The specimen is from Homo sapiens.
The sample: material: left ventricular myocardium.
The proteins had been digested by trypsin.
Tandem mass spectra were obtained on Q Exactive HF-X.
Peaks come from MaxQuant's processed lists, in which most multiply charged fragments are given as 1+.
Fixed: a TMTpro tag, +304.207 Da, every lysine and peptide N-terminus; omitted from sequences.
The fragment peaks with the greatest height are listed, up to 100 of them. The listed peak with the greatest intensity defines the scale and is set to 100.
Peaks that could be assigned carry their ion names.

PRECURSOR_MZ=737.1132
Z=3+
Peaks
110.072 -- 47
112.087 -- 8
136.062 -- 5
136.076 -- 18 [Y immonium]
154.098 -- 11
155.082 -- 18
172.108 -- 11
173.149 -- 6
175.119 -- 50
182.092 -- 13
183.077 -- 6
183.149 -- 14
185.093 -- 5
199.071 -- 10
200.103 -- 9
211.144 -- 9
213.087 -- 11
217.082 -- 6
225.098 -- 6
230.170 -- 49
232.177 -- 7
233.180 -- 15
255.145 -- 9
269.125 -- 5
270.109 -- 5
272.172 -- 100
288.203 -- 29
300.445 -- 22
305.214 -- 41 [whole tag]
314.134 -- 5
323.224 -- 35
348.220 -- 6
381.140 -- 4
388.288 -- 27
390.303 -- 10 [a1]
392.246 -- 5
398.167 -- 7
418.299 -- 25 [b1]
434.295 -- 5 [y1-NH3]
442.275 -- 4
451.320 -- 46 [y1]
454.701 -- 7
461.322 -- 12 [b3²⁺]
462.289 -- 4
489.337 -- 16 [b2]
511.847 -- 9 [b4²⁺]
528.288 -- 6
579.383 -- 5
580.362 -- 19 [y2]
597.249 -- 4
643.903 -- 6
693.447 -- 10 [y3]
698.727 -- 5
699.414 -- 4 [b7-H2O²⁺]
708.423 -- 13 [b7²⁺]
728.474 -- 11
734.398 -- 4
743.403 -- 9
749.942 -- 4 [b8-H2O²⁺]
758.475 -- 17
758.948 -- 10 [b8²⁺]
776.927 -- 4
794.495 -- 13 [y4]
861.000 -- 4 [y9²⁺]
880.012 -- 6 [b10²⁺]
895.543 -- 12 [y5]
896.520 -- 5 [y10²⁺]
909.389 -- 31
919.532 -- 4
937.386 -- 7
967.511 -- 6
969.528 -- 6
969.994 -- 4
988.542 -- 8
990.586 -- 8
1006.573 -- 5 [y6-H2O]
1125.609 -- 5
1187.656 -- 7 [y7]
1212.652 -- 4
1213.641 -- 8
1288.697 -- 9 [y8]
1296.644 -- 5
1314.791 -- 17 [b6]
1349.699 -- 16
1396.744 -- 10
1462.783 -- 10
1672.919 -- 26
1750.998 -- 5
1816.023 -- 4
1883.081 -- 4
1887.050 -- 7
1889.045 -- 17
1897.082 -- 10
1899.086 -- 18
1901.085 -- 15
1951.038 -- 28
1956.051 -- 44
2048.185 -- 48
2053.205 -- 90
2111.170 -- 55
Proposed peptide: LAKTYETTLEK, very strong, 99%
PTMs: only the fixed ones | Calculated monoisotopic mass: 2208.3187 Da | Precursor error: -0.4 ppm | Cleavages seen: 9 of 10 | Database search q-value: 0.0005 | Source protein: Albumin (ALB, P02768)